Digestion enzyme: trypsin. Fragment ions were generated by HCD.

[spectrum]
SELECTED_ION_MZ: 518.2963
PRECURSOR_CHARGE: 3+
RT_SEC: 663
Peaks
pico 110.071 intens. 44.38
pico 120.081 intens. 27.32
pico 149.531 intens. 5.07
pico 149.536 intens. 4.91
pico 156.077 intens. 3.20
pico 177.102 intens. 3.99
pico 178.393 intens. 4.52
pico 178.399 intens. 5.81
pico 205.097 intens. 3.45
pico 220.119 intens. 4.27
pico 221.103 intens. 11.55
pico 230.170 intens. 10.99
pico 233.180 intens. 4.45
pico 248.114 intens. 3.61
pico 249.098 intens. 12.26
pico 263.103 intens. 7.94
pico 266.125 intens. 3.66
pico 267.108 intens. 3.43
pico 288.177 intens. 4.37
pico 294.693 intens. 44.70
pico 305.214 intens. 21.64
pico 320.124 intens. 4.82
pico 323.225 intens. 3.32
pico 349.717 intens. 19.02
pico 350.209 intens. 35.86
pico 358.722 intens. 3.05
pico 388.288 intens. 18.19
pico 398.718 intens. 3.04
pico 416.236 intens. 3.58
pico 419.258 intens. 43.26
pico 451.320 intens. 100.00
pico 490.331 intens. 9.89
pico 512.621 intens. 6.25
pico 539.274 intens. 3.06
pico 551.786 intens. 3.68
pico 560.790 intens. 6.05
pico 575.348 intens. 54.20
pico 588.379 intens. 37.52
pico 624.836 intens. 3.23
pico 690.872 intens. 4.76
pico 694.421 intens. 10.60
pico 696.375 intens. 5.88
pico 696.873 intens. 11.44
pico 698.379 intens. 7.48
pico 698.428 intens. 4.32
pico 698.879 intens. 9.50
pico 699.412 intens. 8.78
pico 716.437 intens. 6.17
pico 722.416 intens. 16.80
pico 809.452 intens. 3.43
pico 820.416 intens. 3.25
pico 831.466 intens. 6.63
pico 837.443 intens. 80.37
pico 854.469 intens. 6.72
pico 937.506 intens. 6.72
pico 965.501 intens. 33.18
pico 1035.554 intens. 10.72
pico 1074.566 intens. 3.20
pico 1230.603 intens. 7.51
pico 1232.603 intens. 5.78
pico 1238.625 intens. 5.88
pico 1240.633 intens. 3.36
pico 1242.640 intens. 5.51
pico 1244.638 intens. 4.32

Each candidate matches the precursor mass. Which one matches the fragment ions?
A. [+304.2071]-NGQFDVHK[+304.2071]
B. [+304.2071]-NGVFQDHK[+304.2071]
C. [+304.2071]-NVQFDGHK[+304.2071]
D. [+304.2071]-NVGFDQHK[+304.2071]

Candidate D, [+304.2071]-NVGFDQHK[+304.2071]. Counting the matched b and y ions gives 6 for A, 10 for B, 7 for C and 14 for D.

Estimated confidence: near certain
Peak annotations: 451.32 -> y1, 837.44 -> b5, 575.35 -> b3, 294.69 -> y2 2+, 110.07 -> H immonium, 419.26 -> b1, 588.38 -> y2, 350.21 -> y3-NH3 2+, 965.50 -> b6, 120.08 -> F immonium, 305.21 -> whole tag, 722.42 -> b4, 1035.55 -> y6, 694.42 -> a4, 490.33 -> a2, 699.41 -> y3-NH3, 263.10 -> int(FD), 937.51 -> a6, 831.47 -> y4, 512.62 -> parent-NH3 3+, 716.44 -> y3, 320.12 -> int(GFD), 698.43 -> y3-H2O, 177.10 -> int(GF-CO), 551.79 -> b7 2+, 266.13 -> int(QH), 416.24 -> y4 2+, 205.10 -> int(GF), 809.45 -> a5, 820.42 -> b5-NH3, 358.72 -> y3 2+